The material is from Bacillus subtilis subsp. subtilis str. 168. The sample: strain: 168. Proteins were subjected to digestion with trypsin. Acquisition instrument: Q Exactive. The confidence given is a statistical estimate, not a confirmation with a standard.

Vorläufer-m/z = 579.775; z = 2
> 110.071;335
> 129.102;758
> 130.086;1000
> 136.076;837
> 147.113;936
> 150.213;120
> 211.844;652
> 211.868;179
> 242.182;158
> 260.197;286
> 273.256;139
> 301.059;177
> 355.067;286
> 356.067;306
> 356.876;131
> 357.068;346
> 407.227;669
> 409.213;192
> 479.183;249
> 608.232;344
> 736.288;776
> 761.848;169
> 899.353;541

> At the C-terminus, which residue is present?
K = lysine.

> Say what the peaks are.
{"147.11": "y1 +K", "260.20": "y2 +I", "409.21": "y6(2+)", "479.18": "b4", "608.23": "b5 +E", "736.29": "b6 +Q", "899.35": "b7 +Y", "129.10": "y1-H2O", "130.09": "y1-NH3", "110.07": "imm(H)", "136.08": "imm(Y)"}

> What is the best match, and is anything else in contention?
1. (pyro)-QTEHEQYIK [confident, 99%]

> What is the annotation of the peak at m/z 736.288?
Peak at m/z 736.288, assigned b6: the first 6 residues (QTEHEQ), charge 1+.